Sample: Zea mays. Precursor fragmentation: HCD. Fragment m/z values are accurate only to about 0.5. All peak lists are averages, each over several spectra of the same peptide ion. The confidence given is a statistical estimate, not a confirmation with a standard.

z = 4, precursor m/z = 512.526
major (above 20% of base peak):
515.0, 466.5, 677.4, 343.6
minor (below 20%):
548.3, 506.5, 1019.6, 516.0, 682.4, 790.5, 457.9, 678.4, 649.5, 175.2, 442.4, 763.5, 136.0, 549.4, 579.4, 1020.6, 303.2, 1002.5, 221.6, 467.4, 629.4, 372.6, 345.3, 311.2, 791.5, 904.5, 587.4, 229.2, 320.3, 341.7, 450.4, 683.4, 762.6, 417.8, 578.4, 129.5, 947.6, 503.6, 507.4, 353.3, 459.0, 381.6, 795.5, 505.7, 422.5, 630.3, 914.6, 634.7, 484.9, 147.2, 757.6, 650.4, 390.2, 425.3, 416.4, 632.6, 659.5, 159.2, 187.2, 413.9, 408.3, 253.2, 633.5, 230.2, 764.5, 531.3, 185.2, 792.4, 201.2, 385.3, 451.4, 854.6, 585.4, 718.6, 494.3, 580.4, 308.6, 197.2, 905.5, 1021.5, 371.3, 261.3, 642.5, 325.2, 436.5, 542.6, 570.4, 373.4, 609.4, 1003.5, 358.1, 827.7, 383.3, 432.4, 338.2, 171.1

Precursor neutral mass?
It is 2046.075 Da, since (m/z − 1.00728) × 4 gives that value.

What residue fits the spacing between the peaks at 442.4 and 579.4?
Gap of 137.0 observed, consistent with residue mass 137.1 for histidine (H).

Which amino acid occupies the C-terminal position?
Residue: arginine (R).

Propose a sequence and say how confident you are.
YRIDELNDPPVRHPGIR
Posterior probability: 99%

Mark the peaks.
y1 at 175.2, b2-NH3 at 303.2, b2 at 320.3, y9³⁺ at 343.6, y3 at 345.3, y4-NH3 at 425.3, y4 at 442.4, y12³⁺ or y8-NH3²⁺ at 457.9, y8²⁺ at 466.5, y9-NH3²⁺ at 506.5, y9²⁺ at 515.0, b4-NH3 at 531.3, b4 at 548.3, b4 iso1 at 549.4, y5 at 579.4, y5 iso1 at 580.4, b5 at 677.4, b5 iso1 at 678.4, b6 at 790.5, b6 iso1 at 791.5, b7 at 904.5, b7 iso1 at 905.5, b8 at 1019.6, b8 iso1 at 1020.6

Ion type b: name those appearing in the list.
b2, b4, b5, b6, b7 and b8.

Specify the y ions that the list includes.
y1, y3, y4, y5, y8 and y9.

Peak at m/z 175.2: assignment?
The signal at m/z 175.2 corresponds to y1, namely the last residue (R), charge 1+.